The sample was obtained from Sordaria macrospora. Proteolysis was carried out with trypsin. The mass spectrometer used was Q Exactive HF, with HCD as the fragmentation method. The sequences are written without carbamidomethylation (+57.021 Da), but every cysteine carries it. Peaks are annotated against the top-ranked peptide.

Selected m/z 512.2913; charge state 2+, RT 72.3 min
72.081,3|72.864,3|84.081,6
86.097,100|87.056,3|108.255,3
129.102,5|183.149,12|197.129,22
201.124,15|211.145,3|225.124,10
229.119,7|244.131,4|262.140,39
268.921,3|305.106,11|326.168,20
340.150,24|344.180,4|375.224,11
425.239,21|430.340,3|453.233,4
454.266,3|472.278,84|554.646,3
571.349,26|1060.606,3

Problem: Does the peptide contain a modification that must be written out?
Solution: Yep: cyclisation to pyroglutamate on the N-terminus.

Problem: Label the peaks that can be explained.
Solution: 262.140: y2+ +DK, 375.224: y3+ +L, 472.278: y4+ +P, 571.349: y5+ +V, 225.124: b2+ +[-17.0265]-QL, 340.150: b3+ +D, 453.233: b4+ +L, 129.102: y1-H2O+, 244.131: y2-H2O+, 454.266: y4-H2O+, 197.129: a2+, 425.239: a4+, 183.149: int PL-CO, 201.124: int LD-CO, 211.145: int PL, 229.119: int LD, 72.081: imm. V, 84.081: imm. K-NH3, 86.097: imm. L/I

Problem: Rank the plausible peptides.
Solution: [-17.0265]-QLDLVPLDK, probability 99%

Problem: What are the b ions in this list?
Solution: b2, b3 and b4.

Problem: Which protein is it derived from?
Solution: Eukaryotic translation initiation factor 3 subunit B (PRT1, A0A8S9A3D2), residues 109 to 117.

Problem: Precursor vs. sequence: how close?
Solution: Error in ppm: +3.2 (calculated m/z 512.2897).